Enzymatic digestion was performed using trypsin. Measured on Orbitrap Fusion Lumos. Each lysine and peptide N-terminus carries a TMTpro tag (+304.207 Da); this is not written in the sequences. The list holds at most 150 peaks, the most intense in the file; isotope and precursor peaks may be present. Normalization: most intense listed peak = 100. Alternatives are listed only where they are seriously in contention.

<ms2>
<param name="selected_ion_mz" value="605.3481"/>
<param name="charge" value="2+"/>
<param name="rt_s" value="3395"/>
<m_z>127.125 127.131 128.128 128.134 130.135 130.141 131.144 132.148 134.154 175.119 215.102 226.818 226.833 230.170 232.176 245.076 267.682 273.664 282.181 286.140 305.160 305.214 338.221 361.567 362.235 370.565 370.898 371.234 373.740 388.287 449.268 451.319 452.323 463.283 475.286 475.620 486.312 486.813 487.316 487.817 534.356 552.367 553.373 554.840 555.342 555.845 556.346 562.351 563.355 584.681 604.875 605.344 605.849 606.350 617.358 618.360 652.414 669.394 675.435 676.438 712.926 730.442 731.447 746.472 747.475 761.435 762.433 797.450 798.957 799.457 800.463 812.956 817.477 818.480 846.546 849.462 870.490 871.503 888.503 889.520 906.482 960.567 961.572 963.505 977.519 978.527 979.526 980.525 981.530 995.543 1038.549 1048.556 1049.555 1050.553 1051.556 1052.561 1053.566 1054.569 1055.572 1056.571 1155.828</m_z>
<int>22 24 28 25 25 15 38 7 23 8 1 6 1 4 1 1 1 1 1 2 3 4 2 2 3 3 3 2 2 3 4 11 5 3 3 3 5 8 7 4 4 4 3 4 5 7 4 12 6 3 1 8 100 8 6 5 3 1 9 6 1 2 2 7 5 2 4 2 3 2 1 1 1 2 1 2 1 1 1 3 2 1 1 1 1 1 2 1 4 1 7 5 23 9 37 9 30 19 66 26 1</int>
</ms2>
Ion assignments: y1 at 175.119, y7 at 761.435, b1 at 362.235, b2 at 449.268, b4 at 617.358, b5 at 730.442, b6 at 817.477, b7 at 888.503, y2-NH3 at 305.160, prec++ at 605.344, intact tag at 305.214, tag reporter at 127.125, tag reporter at 127.131, tag reporter at 128.128, tag reporter at 128.134, tag reporter at 130.135, tag reporter at 130.141, tag reporter at 131.144, tag reporter at 132.148, tag reporter at 134.154, b4 13C at 618.360
Sequence: GSPALSAFR
Chance of being right: 90%
Other candidates: -
Bonds covered: 7 of 8; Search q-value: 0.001; Measured neutral mass: 1208.682 Da